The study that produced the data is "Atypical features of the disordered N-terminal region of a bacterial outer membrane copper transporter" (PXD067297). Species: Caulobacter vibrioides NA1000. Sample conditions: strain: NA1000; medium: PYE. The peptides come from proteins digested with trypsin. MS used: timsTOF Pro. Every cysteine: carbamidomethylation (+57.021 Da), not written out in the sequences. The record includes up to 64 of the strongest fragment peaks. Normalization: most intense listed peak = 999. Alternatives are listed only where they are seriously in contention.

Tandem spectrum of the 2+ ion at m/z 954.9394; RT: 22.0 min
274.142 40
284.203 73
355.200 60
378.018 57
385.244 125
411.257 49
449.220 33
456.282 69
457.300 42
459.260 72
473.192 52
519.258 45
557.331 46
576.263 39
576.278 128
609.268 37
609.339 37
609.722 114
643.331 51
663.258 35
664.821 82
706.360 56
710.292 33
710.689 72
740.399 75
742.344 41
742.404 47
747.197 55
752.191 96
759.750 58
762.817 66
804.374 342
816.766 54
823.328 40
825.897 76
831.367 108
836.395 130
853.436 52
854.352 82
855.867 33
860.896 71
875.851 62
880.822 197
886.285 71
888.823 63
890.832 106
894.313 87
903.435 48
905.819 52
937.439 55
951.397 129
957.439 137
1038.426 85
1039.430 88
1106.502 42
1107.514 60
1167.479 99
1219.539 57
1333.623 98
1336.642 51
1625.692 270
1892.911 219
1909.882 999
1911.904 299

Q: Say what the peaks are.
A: y5 519.26, y6 576.28, y8 804.37, y9 951.40, y10 1038.43, y11 1167.48, y15++ 762.82, y16 1625.69, b4 385.24, b5 456.28, b6 557.33, b8 742.40, b13 1333.62, y17-NH3++ 854.35, b9-H2O 853.44, TAT internal 274.14, y10 isotope 1039.43

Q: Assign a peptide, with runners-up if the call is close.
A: LAVTATGQESM(ox)PMGAGDTR, 0.98

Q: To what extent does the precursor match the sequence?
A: A theoretical m/z of 954.9431 puts the error at -3.9 ppm.

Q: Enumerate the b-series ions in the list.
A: b4, b5, b6, b8 and b13.

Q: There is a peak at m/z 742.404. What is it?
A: At m/z 742.404: b8, corresponding to the first 8 residues (LAVTATGQ), charge 1+.

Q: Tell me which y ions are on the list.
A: y5, y6, y8, y9, y10, y11, y15 and y16.